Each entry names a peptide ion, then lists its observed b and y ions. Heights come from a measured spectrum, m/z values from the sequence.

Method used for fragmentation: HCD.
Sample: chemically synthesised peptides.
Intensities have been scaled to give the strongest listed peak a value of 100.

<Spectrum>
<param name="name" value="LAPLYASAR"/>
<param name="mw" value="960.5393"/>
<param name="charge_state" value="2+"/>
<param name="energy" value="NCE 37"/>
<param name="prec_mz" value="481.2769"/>
<mz>175.119 185.128 246.156 282.181 284.148 333.188 340.690 389.216 404.225 424.735 567.289 680.373 777.425 848.462</mz>
<intensity>9 6 2 2 1 6 1 9 24 1 100 44 26 2</intensity>
<ion>"y1" "b2" "y2" "b3" "y5++" "y3" "y6++" "y7++" "y4" "y8++" "y5" "y6" "y7" "y8"</ion>
</Spectrum>

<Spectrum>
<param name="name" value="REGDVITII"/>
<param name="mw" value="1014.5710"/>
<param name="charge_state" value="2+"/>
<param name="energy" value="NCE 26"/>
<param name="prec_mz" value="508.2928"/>
<mz>132.102 245.186 386.203 557.268 670.352 771.400 884.484</mz>
<intensity>31 58 24 20 45 100 35</intensity>
<ion>"y1" "y2" "b7++" "b5" "b6" "b7" "b8"</ion>
</Spectrum>

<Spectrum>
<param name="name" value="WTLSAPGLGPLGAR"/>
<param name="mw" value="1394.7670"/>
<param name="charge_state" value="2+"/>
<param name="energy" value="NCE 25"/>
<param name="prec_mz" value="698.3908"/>
<mz>175.119 288.134 303.178 401.218 419.251 454.769 488.250 554.827 559.287 570.336 605.351 656.340 683.420 740.441 826.446 837.494 883.467 908.531 995.563 1093.604 1108.647 1209.695</mz>
<intensity>1 11 1 2 10 3 3 5 9 10 1 1 1 3 1 100 1 13 23 1 19 4</intensity>
<ion>"y1" "b2" "y3" "b3" "y9++" "y10++" "b4" "y12++" "b5" "y6" "y13++" "b6" "y7" "y8" "b8" "y9" "b9" "y10" "y11" "b11" "y12" "y13"</ion>
</Spectrum>

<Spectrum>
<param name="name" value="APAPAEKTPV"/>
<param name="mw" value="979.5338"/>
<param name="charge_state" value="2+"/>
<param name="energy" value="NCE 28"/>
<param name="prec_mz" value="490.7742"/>
<mz>118.086 169.097 215.139 240.134 316.187 322.684 337.187 371.211 383.708 406.729 408.224 432.235 444.282 455.256 537.267 573.324 644.361 665.362 741.414 766.409 812.451 909.504</mz>
<intensity>1 82 53 56 7 1 3 100 1 19 2 4 4 35 3 5 9 6 75 15 27 2</intensity>
<ion>"y1" "b2" "y2" "b3" "y3" "y6++" "b4" "y7++" "b8++" "y8++" "b5" "b9++" "y4" "y9++" "b6" "y5" "y6" "b7" "y7" "b8" "y8" "y9"</ion>
</Spectrum>

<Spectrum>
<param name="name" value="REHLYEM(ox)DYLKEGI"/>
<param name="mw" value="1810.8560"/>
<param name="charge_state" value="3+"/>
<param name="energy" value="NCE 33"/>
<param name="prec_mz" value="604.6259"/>
<mz>132.102 189.123 212.109 268.651 350.182 414.704 423.210 446.261 488.221 536.294 545.735 559.345 699.357 722.408 828.400 837.435</mz>
<intensity>37 25 18 34 17 58 100 40 19 82 66 20 24 28 19 20</intensity>
<ion>"y1" "y2" "b3++" "b4++" "b5++" "b6++" "b3" "y4" "b7++" "b4" "b8++" "y5" "b5" "y6" "b6" "y7"</ion>
</Spectrum>

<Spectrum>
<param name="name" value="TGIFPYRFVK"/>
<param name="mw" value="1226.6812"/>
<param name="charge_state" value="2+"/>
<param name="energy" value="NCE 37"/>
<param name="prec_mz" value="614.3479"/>
<mz>147.113 159.076 246.181 272.160 393.250 405.237 418.227 419.229 478.771 549.351 563.824 712.414 809.467 835.446 956.535 982.515 1069.619 1081.583 1126.641</mz>
<intensity>8 14 2 29 2 21 1 1 9 3 1 10 100 3 42 2 3 1 3</intensity>
<ion>"y1" "b2" "y2" "b3" "y3" "y6++" "b7++" "b4" "y7++" "y4" "y9++" "y5" "y6" "b7" "y7" "b8" "y8" "b9" "y9"</ion>
</Spectrum>

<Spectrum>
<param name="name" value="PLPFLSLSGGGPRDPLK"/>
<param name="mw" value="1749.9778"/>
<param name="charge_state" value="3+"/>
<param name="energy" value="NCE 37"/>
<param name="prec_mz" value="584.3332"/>
<mz>147.113 211.144 260.197 357.250 420.240 448.751 455.265 472.277 492.267 548.809 592.325 648.867 722.401 725.430 770.928 782.452 839.473 896.495 983.527 1096.611 1123.615 1183.643 1279.716 1296.727 1443.795</mz>
<intensity>47 64 18 100 2 2 2 2 11 13 32 31 28 7 29 8 12 38 74 21 4 42 2 19 5</intensity>
<ion>"y1" "b2" "y2" "y3" "y8++" "y9++" "b4" "y4" "y10++" "y11++" "y12++" "y13++" "y14++" "y6" "y15++" "y7" "y8" "y9" "y10" "y11" "b12" "y12" "b13" "y13" "y14"</ion>
</Spectrum>